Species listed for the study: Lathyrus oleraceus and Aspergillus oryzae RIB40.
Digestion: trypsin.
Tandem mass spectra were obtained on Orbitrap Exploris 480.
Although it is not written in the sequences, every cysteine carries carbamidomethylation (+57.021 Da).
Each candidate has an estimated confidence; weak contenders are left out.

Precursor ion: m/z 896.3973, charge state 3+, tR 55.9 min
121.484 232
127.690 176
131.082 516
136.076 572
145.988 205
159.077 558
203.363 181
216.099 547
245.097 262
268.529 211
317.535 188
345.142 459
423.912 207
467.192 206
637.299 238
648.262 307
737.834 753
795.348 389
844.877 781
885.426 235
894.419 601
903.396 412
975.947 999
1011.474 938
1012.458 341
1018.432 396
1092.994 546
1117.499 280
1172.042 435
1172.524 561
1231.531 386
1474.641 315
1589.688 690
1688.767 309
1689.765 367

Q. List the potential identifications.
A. SAGEGTYAYVVDSGVNVDHEEFEGR, probability 0.99

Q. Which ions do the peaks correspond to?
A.
975.947: y(17)^2
1011.474: y(18)^2
844.877: y(15)^2
737.834: y(13)^2
1589.688: y(14)
894.419: y(16)^2
136.076: Imm-Y
159.077: b(2)
216.099: b(3)
1092.994: y(19)^2
131.082: a(2)
345.142: b(4)
1172.042: y(21)^2
903.396: y(7)
1018.432: y(8)
795.348: y(14)^2
1231.531: y(10)
1689.765: y(15) iso1
1474.641: y(13)
1688.767: y(15)
648.262: b(7)-H2O
1117.499: y(9)
637.299: y(5)

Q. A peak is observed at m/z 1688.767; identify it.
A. At m/z 1688.767: y(15), corresponding to the last 15 residues (VDSGVNVDHEEFEGR), charge 1+.

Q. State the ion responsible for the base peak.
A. m/z 975.947, ion y(17)^2, the last 17 residues (YVVDSGVNVDHEEFEGR), charge 2+.